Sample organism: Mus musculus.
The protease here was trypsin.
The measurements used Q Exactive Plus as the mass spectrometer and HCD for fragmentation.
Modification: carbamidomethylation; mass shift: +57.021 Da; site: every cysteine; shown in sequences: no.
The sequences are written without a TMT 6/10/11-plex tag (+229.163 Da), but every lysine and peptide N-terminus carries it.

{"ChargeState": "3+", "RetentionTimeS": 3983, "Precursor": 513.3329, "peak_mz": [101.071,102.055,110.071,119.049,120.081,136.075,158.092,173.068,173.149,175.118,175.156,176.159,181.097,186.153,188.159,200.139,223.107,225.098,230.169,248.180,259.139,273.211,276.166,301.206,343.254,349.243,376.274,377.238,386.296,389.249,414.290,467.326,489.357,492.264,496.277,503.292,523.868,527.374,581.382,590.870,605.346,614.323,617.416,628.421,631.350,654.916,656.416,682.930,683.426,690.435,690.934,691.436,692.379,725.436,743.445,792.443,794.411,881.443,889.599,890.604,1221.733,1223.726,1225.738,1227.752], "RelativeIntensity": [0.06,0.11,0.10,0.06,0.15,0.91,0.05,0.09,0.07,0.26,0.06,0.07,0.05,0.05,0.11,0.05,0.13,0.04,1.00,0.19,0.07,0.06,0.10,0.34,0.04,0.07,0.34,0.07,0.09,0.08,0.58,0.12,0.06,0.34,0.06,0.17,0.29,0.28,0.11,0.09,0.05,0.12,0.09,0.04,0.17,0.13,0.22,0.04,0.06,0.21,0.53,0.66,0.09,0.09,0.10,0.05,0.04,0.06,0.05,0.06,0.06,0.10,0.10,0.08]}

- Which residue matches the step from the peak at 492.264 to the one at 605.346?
  They sit 113.082 apart, and that matches leucine or isoleucine (L/I) (residue mass 113.084).

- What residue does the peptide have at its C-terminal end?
  Lysine, K.

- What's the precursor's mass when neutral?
  1536.977 Da, from (m/z − 1.00728) × 3.

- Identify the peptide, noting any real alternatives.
  FDISLKK
Est. probability: 99%

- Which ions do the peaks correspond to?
  230.169 → cleaved tag
492.264 → b2
376.274 → y1
523.868 → y5(2+)
120.081 → F immonium
467.326 → y4(2+)
581.382 → y6(2+)
692.379 → b4
349.243 → a1
377.238 → b1
605.346 → b3

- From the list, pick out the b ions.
  b1, b2, b3 and b4.